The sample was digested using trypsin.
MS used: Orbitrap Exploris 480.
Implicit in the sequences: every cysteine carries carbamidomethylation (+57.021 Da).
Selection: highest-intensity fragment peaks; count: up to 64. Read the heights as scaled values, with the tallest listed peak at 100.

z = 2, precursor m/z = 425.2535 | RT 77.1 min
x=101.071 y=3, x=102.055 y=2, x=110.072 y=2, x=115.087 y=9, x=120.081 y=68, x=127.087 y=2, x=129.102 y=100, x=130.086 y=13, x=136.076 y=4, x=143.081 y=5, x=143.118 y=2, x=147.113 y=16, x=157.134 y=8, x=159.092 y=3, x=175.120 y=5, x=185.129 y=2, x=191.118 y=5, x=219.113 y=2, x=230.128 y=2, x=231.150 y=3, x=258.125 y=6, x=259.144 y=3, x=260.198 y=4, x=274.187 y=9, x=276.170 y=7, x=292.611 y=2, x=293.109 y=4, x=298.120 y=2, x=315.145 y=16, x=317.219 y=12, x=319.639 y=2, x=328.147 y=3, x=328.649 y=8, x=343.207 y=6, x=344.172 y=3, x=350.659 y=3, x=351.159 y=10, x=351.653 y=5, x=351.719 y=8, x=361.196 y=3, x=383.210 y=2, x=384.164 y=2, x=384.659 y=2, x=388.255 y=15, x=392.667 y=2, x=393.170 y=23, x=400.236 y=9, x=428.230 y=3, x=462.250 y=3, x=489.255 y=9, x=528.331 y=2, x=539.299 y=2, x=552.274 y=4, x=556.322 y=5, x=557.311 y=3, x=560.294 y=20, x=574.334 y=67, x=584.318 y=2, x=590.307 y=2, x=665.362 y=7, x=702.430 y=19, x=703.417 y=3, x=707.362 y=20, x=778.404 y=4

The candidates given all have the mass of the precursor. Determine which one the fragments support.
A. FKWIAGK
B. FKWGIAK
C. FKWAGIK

Answer: C

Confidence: almost certain, 99%
Fragment assignments: y(1) at 147.113 | y(2) at 260.198 | y(3) at 317.219 | y(4) at 388.255 | y(5) at 574.334 | y(6) at 702.430 | y(6)(2+) at 351.719 | b(2) at 276.170 | b(3) at 462.250 | b(5) at 590.307 | y(1)-H2O at 129.102 | y(1)-NH3 at 130.086 | y(5)-NH3 at 557.311 | y(6)-NH3(2+) at 343.207 | b(2)-NH3 at 259.144 | internal WA-CO at 230.128 | internal WA at 258.125 | internal WAG at 315.145 | internal WAGI at 428.230 | Imm-F at 120.081 | Imm-W at 159.092